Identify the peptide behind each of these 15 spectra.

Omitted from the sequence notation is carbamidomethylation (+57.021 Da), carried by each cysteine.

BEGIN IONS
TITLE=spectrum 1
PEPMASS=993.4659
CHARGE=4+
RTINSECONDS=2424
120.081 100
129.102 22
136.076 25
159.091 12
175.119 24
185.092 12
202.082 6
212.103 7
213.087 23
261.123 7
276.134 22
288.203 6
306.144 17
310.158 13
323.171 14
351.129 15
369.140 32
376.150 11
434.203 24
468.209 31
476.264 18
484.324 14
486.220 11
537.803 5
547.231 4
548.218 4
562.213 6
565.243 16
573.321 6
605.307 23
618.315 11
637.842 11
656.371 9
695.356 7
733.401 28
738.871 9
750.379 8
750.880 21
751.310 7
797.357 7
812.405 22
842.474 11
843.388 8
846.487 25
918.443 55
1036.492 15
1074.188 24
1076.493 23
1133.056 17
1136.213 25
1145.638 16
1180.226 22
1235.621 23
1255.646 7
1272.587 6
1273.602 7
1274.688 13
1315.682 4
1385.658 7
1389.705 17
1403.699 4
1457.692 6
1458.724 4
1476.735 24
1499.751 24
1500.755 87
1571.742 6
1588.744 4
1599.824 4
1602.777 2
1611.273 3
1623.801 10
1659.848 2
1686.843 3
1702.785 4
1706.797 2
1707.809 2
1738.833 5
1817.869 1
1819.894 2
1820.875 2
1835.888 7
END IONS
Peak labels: y1 at 175.119, y2 at 288.203, y4 at 476.264, y5 at 605.307, y6 at 733.401, y7 at 846.487, y9(2+) at 537.803, y10 at 1145.638, y10(2+) at 573.321, y11 at 1274.688, y11(2+) at 637.842, y12 at 1389.705, y12(2+) at 695.356, y13 at 1476.735, y13(2+) at 738.871, y14 at 1623.801, y14(2+) at 812.405, y15 at 1738.833, y16 at 1835.888, y16(2+) at 918.443, y19(2+) at 1076.493, y27(3+) at 1036.492, y28(3+) at 1074.188, y29(3+) at 1136.213, b3 at 306.144, b4 at 434.203, b5 at 565.243, b13(2+) at 797.357, b14 at 1706.797, b15 at 1819.894, y13-H2O at 1458.724, y16-H2O at 1817.869, b5-H2O at 547.231, b5-NH3 at 548.218, PD-CO internal at 185.092, SN internal at 202.082, NP internal at 212.103, PD internal at 213.087, FQ internal at 276.134, LEEN internal at 486.220, PDFSD internal at 562.213, immonium F at 120.081, immonium W at 159.091, b14+i at 1707.809
Possible peptides:
* TGFQMWLEENRSNILSDNPDFSDEADIIKEGMIR	99%
Formula: C171H264N46O59S2
Precursor mass error: -4.2 ppm
Cleavages seen: 22 of 33

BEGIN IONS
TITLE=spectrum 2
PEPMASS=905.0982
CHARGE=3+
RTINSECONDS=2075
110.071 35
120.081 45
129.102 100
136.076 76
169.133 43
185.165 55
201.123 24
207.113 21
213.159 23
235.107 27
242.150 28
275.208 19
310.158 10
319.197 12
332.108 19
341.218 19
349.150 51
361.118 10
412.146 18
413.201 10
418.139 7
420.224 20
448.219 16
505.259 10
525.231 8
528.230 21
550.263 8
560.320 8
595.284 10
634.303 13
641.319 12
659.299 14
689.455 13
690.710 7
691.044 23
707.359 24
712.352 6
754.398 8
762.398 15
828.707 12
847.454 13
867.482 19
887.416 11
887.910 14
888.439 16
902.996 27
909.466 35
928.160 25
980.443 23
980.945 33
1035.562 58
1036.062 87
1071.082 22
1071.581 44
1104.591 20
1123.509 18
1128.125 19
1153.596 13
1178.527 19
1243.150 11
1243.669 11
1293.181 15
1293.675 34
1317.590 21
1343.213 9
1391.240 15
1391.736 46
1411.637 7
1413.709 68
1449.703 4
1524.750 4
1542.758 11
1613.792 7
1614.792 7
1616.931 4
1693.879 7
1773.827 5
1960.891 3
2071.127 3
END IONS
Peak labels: y3 at 319.197, y5 at 505.259, y6 at 634.303, y7 at 762.398, y8 at 909.466, y10 at 1153.596, y12 at 1413.709, y12(2+) at 707.359, y13 at 1542.758, y14 at 1613.792, y15 at 1773.827, y15(2+) at 887.416, y17(2+) at 980.443, b2 at 213.159, b3 at 341.218, b6 at 641.319, b7 at 754.398, y1-H2O at 129.102, y13-H2O at 1524.750, y21-NH3(2+) at 1178.527, a2 at 185.165, ECA internal at 361.118, GECA internal at 418.139, immonium F at 120.081, immonium Y at 136.076, y15(2+)+i at 887.910, y17(2+)+i at 980.945, y14+i at 1614.792
Possible peptides:
* VLQQGDIGECAEPYMIFKEADATK	99%
Formula: C118H185N29O40S2
Precursor mass error: -1.7 ppm
Cleavages seen: 14 of 23

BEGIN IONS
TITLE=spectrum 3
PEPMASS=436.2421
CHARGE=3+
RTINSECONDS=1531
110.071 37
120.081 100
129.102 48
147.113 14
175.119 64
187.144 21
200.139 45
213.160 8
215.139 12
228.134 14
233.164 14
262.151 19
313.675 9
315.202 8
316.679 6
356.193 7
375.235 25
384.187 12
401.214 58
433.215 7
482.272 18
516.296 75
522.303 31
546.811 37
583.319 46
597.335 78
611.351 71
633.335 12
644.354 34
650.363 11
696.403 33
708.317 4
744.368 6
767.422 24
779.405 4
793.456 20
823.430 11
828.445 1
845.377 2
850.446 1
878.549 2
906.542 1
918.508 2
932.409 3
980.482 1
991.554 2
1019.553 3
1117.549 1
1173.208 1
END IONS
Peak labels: y1 at 175.119, y2 at 262.151, y3 at 375.235, y4 at 522.303, y5 at 650.363, y6 at 779.405, y7 at 850.446, y5-NH3 at 633.335, y5-H2O(2+) at 316.679, immonium F at 120.081
Possible peptides:
* LKNTAEQFLSR	99%
Formula: C57H95N17O18
Precursor mass error: +0.3 ppm
Cleavages seen: 7 of 10

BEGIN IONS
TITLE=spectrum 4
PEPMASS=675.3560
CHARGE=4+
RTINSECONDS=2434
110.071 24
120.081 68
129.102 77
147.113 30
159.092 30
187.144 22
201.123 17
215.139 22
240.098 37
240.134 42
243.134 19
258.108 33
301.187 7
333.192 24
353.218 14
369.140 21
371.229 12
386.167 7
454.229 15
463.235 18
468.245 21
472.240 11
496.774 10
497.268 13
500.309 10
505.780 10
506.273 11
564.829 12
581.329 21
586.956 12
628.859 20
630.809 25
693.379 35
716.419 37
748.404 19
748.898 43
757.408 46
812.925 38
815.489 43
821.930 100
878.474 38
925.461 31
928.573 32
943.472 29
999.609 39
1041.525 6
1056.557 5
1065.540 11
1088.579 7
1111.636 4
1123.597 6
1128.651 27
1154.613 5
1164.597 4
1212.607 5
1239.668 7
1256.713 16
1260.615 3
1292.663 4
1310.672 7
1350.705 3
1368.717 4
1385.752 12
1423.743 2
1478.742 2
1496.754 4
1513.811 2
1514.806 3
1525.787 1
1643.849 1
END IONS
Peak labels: y1 at 147.113, y2 at 333.192, y5 at 716.419, y6 at 815.489, y7 at 928.573, y8 at 999.609, y8(2+) at 500.309, y9 at 1128.651, y9(2+) at 564.829, y10 at 1256.713, y10(2+) at 628.859, y11 at 1385.752, y11(2+) at 693.379, y12 at 1513.811, y12(2+) at 757.408, y13(2+) at 821.930, y14(2+) at 878.474, y19(2+) at 1164.597, b3 at 371.229, b8 at 943.472, b8(2+) at 472.240, b9 at 1056.557, y1-H2O at 129.102, y11-NH3 at 1368.717, y12-H2O(2+) at 748.404, y12-NH3(2+) at 748.898, y13-H2O(2+) at 812.925, y17-H2O(2+) at 1041.525, b2-H2O at 240.134, b3-H2O at 353.218, b4-H2O at 468.245, b5-H2O at 581.329, b8-H2O at 925.461, b8-H2O(2+) at 463.235, TL-CO internal at 187.144, TL internal at 215.139, EQ-H2O internal at 240.098, LE internal at 243.134, EQ internal at 258.108, QEQ internal at 386.167, immonium W at 159.092, y12+i at 1514.806
Possible peptides:
* EKIDLENTLEQEQEALVNRLWK	99%
Formula: C118H192N32O40
Precursor mass error: -0.9 ppm
Cleavages seen: 13 of 21

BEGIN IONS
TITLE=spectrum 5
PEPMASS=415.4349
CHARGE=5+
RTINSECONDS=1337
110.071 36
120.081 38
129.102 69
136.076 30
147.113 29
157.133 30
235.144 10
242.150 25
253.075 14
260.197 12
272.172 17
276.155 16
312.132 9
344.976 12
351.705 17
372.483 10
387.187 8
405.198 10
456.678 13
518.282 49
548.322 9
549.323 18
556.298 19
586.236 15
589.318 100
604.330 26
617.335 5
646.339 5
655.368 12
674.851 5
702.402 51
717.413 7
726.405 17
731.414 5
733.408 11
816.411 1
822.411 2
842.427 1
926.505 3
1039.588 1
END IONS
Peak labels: y1 at 147.113, y2 at 260.197, y8 at 926.505, y9 at 1039.588, y11(2+) at 617.335, y12(2+) at 674.851, y1-H2O at 129.102, immonium H at 110.071
Possible peptides:
* LKLEQIDGHIAEHNSKIK	90%
Formula: C91H153N27O28
Precursor mass error: +0.1 ppm
Cleavages seen: 6 of 17

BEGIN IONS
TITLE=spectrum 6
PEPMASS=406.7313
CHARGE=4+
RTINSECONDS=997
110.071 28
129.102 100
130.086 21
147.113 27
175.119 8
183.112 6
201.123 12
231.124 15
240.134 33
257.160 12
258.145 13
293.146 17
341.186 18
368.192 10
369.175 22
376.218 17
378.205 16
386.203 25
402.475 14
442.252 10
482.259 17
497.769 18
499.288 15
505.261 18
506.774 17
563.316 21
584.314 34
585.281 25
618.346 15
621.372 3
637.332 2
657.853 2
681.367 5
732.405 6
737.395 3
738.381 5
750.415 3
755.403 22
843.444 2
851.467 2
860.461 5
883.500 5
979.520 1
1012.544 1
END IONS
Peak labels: y1 at 147.113, y3 at 376.218, y4 at 505.261, y5 at 618.346, y6 at 755.403, y6(2+) at 378.205, y7 at 883.500, y7(2+) at 442.252, y8 at 1012.544, y8(2+) at 506.774, y9(2+) at 563.316, b2 at 257.160, b3 at 386.203, b4 at 499.288, y1-H2O at 129.102, y1-NH3 at 130.086, y2-NH3 at 258.145, y6-H2O at 737.395, y6-NH3 at 738.381, y8-H2O(2+) at 497.769, b2-NH3 at 240.134, b3-H2O at 368.192, b3-NH3 at 369.175, b4-NH3 at 482.259, p-NH3(4+) at 402.475, immonium H at 110.071
Possible peptides:
* KQEILEKHIETQK	99%
Formula: C71H122N20O23
Precursor mass error: -1.9 ppm
Cleavages seen: 10 of 12

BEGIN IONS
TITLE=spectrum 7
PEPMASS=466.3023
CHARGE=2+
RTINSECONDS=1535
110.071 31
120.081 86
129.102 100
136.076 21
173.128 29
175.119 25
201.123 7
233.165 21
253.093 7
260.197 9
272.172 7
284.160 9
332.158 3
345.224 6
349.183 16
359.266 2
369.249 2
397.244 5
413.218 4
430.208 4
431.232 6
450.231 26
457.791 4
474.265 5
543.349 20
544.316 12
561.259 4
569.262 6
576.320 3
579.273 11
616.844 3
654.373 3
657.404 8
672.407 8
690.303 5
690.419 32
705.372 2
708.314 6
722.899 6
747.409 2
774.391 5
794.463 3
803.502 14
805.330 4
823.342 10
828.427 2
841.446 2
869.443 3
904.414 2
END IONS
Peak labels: y2 at 260.197, y3 at 359.266, y5 at 543.349, y6 at 690.419, y7 at 803.502, b6 at 672.407, y1-H2O at 129.102, p-NH3(2+) at 457.791, PSV internal at 284.160, FPS internal at 332.158, PSVI internal at 397.244, immonium F at 120.081
Possible peptides:
* KIFPSVIK	99%
Formula: C46H78N10O10
Precursor mass error: -0.2 ppm
Cleavages seen: 5 of 7

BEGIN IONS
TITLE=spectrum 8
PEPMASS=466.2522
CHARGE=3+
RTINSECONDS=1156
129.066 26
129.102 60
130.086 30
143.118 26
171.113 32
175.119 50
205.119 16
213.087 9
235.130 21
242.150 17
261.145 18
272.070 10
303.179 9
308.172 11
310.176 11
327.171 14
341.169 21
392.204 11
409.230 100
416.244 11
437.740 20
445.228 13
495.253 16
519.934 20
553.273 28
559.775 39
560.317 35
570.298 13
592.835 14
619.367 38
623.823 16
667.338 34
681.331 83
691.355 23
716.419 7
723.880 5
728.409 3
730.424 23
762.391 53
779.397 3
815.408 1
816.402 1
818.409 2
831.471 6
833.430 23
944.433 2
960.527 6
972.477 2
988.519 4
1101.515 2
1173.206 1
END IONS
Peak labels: y1 at 175.119, y3 at 409.230, y3(2+) at 205.119, y5 at 619.367, y6 at 716.419, y10(2+) at 592.835, b2 at 213.087, b5 at 553.273, b6 at 681.331, b6(2+) at 341.169, b9 at 988.519, y3-NH3 at 392.204, a9 at 960.527
Possible peptides:
* (-17.03)-QTPSRQPPLPHR	99%
Formula: C61H97N21O17
Precursor mass error: -1.7 ppm
Cleavages seen: 6 of 11

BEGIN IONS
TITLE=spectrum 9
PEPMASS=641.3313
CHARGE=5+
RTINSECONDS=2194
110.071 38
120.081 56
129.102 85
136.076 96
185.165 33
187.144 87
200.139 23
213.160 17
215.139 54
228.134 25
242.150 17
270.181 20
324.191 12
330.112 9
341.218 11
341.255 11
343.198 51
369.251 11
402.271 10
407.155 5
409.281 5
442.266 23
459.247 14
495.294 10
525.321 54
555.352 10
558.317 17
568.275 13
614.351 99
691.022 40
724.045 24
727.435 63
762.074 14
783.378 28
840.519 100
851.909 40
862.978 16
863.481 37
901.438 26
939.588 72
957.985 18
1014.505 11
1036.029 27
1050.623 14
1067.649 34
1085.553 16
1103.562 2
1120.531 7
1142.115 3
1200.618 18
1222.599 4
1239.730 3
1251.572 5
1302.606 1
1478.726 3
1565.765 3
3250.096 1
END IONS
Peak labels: y8 at 1014.505, y9 at 1085.553, y10 at 1222.599, y13 at 1478.726, y14 at 1565.765, y14(2+) at 783.378, y15(2+) at 851.909, y15(3+) at 568.275, y16(2+) at 901.438, y17(2+) at 957.985, y19(2+) at 1036.029, y19(3+) at 691.022, y20(3+) at 724.045, y21(2+) at 1142.115, y1-H2O at 129.102, LVG internal at 270.181, LVGV internal at 369.251, ENY internal at 407.155, immonium H at 110.071, immonium F at 120.081, immonium Y at 136.076
Possible peptides:
* VALTENYELVGVIVHSGQAHAGHYYSFIK	90%
Formula: C148H220N38O42
Precursor mass error: -1.4 ppm
Cleavages seen: 11 of 28

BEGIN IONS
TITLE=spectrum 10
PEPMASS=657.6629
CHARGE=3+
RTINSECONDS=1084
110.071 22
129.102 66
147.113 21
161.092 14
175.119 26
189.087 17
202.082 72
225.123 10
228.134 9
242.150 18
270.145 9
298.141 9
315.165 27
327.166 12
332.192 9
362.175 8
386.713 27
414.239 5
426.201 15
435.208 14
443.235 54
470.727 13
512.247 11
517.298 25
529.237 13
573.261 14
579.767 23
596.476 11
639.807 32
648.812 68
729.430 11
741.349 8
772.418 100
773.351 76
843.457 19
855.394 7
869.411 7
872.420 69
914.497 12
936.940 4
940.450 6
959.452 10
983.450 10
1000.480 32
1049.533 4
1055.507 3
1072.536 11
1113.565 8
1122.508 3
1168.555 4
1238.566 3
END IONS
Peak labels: y1 at 147.113, y5 at 517.298, y8 at 772.418, y8(2+) at 386.713, y9 at 843.457, y10 at 914.497, b2 at 189.087, y1-H2O at 129.102, a2 at 161.092, PTQ internal at 327.166, PTQGQ internal at 512.247
Possible peptides:
* STPTQGQTQQAAPSAPSSVK	90%
Formula: C81H135N25O32
Precursor mass error: -1.8 ppm
Cleavages seen: 6 of 19

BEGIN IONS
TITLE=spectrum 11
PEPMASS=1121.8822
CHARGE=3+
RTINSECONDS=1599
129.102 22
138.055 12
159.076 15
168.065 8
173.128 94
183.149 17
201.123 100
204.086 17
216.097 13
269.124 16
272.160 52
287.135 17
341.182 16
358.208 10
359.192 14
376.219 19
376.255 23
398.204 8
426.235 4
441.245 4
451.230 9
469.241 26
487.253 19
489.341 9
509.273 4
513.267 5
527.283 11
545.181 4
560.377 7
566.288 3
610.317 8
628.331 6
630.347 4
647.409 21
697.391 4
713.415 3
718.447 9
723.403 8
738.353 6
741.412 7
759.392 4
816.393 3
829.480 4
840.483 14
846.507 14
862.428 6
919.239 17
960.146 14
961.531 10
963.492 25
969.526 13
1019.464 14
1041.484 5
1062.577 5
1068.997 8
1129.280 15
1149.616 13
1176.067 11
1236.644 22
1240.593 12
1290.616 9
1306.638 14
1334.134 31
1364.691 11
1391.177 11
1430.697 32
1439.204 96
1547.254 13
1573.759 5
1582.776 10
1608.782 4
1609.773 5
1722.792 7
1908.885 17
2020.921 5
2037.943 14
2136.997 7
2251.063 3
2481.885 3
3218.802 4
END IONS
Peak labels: y3 at 376.255, y4 at 489.341, y5 at 560.377, y6 at 647.409, y7 at 718.447, y8 at 846.507, y9 at 961.531, y10 at 1062.577, y11 at 1149.616, y12 at 1236.644, y13 at 1364.691, y15 at 1608.782, y18 at 1908.885, y19 at 2037.943, y19(2+) at 1019.464, y20 at 2136.997, y20(2+) at 1068.997, y22(2+) at 1176.067, y24(2+) at 1290.616, y25(2+) at 1334.134, y27(2+) at 1439.204, b2 at 201.123, b3 at 272.160, b4 at 359.192, b5 at 487.253, b7 at 697.391, y1-H2O at 129.102, y8-NH3 at 829.480, y12-NH3(2+) at 610.317, y27-NH3(2+) at 1430.697, y30-NH3(2+) at 1573.759, b4-H2O at 341.182, b5-H2O at 469.241, b6-H2O at 566.288, a2 at 173.128, AS internal at 159.076, SQ internal at 216.097, ASQ-H2O internal at 269.124, ASQ internal at 287.135, SQPI internal at 426.235, PISTQ internal at 527.283, PISTQT internal at 628.331, y15+i at 1609.773
Possible peptides:
* TVASQPISTQTLVEGENDEQSSTDQASAIKTK	99%
Formula: C138H231N39O58
Precursor mass error: -2.3 ppm
Cleavages seen: 22 of 31

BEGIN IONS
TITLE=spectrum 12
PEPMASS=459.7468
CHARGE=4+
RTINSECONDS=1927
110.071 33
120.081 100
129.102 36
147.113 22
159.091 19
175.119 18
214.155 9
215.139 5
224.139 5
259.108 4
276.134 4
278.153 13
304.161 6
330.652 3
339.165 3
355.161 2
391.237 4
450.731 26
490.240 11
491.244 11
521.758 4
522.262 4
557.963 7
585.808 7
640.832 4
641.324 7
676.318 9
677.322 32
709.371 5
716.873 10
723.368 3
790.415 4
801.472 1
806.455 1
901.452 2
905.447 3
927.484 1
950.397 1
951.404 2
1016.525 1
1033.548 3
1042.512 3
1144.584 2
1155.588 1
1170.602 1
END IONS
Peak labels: y1 at 147.113, y2 at 278.153, y3 at 391.237, y7 at 901.452, y11(2+) at 716.873, b2 at 276.134, b11(2+) at 723.368, y1-H2O at 129.102, b2-NH3 at 259.108, immonium H at 110.071, immonium F at 120.081
Possible peptides:
* FQKDFLRPFEHIMK	90%
Formula: C87H130N22O20S
Precursor mass error: +1.5 ppm
Cleavages seen: 6 of 13

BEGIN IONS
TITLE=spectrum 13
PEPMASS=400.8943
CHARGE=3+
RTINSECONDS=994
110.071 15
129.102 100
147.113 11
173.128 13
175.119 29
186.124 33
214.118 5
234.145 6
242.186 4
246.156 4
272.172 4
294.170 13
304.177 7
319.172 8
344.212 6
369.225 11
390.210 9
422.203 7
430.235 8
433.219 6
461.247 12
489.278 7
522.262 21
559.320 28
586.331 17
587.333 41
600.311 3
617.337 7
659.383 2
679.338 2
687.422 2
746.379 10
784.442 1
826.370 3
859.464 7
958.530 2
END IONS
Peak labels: y1 at 175.119, y3 at 319.172, y4 at 390.210, y5 at 461.247, b2 at 242.186
Possible peptides:
* LKQELQAAGSR	90%
Formula: C50H89N17O17
Precursor mass error: -1.0 ppm
Cleavages seen: 5 of 10

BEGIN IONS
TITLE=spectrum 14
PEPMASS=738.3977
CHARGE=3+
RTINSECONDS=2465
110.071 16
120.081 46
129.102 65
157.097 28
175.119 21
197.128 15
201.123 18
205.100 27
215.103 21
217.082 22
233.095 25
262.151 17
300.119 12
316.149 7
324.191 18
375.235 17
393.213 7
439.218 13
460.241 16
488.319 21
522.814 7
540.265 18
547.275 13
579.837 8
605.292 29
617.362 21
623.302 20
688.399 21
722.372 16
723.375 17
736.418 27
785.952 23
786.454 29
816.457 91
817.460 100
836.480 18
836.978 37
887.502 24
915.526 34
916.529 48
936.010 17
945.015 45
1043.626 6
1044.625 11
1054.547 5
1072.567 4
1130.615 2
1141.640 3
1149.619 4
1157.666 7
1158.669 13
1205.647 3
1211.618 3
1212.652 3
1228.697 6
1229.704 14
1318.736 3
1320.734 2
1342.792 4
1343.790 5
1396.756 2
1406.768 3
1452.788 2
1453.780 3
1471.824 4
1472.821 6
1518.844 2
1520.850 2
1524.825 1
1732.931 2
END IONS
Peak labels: y1 at 175.119, y3 at 375.235, y4 at 488.319, y5 at 617.362, y13 at 1471.824, y13(2+) at 736.418, b2(2+) at 129.102, immonium F at 120.081, y13+i at 1472.821
Possible peptides:
* KKSDPEGPALLFPESELSIR	90%
Formula: C99H161N25O32
Precursor mass error: -1.2 ppm
Cleavages seen: 6 of 19

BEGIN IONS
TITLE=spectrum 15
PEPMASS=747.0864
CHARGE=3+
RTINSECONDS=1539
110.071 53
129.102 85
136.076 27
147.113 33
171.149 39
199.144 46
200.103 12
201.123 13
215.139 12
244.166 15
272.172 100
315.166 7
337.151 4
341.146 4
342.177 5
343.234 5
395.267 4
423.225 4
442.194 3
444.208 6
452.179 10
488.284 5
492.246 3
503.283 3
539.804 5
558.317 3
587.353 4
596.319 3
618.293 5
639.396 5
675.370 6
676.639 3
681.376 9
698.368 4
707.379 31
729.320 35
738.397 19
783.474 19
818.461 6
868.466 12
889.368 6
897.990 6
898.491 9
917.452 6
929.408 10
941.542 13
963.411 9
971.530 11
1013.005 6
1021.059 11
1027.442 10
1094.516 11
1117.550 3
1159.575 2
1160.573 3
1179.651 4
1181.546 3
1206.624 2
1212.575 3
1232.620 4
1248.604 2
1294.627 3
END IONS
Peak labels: y1 at 147.113, y4 at 488.284, y5 at 587.353, y7 at 783.474, y9 at 941.542, y10(2+) at 539.804, y11 at 1179.651, y17(2+) at 897.990, y18(2+) at 971.530, y19(2+) at 1021.059, b2 at 199.144, y1-H2O at 129.102, a2 at 171.149, VNQ internal at 342.177, FDKT internal at 492.246, immonium H at 110.071, y17(2+)+i at 898.491
Possible peptides:
* VVVFDKTGTITHGTPVVNQVK	99%
Formula: C101H167N27O30
Precursor mass error: +0.1 ppm
Cleavages seen: 10 of 20

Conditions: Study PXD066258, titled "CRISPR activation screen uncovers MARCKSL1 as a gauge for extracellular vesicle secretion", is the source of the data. The sample analysed here came from Homo sapiens. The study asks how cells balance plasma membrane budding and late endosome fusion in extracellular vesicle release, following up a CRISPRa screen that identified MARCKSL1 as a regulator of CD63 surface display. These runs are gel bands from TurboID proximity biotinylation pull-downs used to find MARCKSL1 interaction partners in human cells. The digestion used trypsin. Fragmentation: HCD.